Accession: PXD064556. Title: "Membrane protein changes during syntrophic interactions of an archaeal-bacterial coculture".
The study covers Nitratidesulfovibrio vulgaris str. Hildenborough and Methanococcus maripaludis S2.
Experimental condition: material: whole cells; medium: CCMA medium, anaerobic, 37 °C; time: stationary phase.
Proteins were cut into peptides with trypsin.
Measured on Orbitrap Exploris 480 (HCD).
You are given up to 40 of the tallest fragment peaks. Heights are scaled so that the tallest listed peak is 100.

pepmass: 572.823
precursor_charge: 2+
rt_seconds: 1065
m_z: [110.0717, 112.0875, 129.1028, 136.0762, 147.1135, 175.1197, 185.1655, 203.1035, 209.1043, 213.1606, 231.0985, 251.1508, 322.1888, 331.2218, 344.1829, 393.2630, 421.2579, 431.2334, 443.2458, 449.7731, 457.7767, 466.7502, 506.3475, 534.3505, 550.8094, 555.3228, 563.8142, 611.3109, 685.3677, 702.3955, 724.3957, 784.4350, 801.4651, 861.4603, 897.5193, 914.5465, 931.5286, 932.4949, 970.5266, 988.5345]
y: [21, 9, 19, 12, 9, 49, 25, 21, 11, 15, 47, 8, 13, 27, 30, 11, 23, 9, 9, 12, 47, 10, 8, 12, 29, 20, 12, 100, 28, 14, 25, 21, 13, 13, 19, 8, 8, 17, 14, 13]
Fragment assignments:
| m/z | ion |
|---|---|
| 175.1197 | y1 |
| 331.2218 | y2 |
| 702.3955 | y5 |
| 801.4651 | y6 |
| 914.5465 | y7 |
| 457.7767 | y7^2 |
| 231.0985 | b2 |
| 344.1829 | b3 |
| 970.5266 | b8 |
| 784.4350 | y6-NH3 |
| 897.5193 | y7-NH3 |
| 203.1035 | a2 |
| 563.8142 | parent-H2O^2 |
| 185.1655 | internal LV-CO |
| 213.1606 | internal LV |
| 112.0875 | R-NH3 immonium |
ID: TELVELERR
How sure: secure
Also possible: nothing close
Elemental formula: C48H85N15O17; Calculated monoisotopic mass: 1143.6248 Da; Matched intensity: 46%; Bonds covered: 5 of 8; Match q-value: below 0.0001; From protein: Multiphosphoryl transfer protein, putative (DVU_0981, Q72DE8); Protein's organism: Nitratidesulfovibrio vulgaris; Residues the ladder does not order: T1-E2, E5-E7